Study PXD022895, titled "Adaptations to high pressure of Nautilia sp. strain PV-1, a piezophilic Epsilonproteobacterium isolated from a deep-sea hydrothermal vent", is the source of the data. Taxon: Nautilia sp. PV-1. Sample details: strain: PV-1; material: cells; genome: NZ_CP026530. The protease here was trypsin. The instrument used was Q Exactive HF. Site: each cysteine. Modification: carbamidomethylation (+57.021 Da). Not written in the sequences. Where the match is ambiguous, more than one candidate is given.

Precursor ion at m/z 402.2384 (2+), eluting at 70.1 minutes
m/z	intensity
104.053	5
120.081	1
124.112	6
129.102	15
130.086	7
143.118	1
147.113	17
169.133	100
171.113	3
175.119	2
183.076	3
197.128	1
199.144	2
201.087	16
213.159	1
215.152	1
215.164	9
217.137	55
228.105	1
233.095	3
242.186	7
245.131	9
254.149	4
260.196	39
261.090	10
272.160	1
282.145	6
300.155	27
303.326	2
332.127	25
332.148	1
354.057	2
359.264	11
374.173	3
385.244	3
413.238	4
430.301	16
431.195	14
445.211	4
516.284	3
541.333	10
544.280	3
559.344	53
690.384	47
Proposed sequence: LMEAVLK 0.99
Molecular formula: C36H66N8O10S
Precursor mass error: -0.0 ppm
Intensity explained: 75%
Cleavages seen: 6 of 6
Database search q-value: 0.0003
Measured neutral mass: 802.462 Da
Order not fixed by the main ion series: none
Peak identities: {"104.05": "M immonium", "129.10": "y1-18", "130.09": "y1-17", "143.12": "internal AV-28", "147.11": "y1", "171.11": "internal AV", "183.08": "internal EA-18", "201.09": "internal EA", "213.16": "internal VL", "217.14": "a2", "233.10": "internal ME-28", "242.19": "y2-18", "245.13": "b2", "260.20": "y2", "261.09": "internal ME", "282.15": "internal EAV-18", "300.16": "internal EAV", "332.13": "internal MEA", "359.26": "y3", "374.17": "b3", "413.24": "internal EAVL", "430.30": "y4", "431.20": "internal MEAV", "445.21": "b4", "516.28": "a5", "541.33": "y5-18", "544.28": "b5", "559.34": "y5", "690.38": "y6"}